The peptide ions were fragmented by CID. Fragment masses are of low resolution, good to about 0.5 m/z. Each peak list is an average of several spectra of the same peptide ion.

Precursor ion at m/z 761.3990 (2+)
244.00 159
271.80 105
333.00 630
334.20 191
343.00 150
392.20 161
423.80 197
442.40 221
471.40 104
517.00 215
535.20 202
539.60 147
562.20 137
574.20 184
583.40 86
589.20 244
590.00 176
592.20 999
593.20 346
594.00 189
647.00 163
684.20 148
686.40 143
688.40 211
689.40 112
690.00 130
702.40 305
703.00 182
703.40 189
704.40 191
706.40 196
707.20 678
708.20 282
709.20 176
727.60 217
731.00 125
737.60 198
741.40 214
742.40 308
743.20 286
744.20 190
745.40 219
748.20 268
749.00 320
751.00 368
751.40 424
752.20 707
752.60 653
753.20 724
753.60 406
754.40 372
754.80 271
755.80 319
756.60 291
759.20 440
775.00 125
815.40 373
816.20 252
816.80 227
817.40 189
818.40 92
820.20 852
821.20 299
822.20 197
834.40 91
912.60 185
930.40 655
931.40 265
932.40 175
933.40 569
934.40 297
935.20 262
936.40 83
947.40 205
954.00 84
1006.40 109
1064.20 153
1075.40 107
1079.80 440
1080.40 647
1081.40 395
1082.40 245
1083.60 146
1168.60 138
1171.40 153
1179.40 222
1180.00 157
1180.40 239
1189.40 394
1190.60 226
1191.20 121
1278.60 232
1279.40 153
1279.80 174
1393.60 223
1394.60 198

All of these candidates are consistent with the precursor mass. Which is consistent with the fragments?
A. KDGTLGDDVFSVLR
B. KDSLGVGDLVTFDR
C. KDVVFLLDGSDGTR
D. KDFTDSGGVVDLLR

Option C. Count the b and y ions that match: 3 for A, 5 for B, 19 for C and 5 for D.

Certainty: 0.99
Peak assignments: y6 at 592.20; y8 at 820.20; p-H2O²⁺ at 752.20; y7 at 707.20; b8 at 930.40; y10 at 1080.40; y3 at 333.00; y9 at 933.40; y10+i at 1081.40; b11 at 1189.40; b7 at 815.40; y6+i at 593.20; b6 at 702.40; y8+i at 821.20; y9+i at 934.40; y7+i at 708.20; b8+i at 931.40; b5 at 589.20; y12 at 1278.60; b11+i at 1190.60; y13 at 1393.60; y11 at 1179.40; y5 at 535.20; y13+i at 1394.60; y6-H2O at 574.20; b2 at 244.00; y12+i at 1279.40; b11-H2O at 1171.40; b3 at 343.00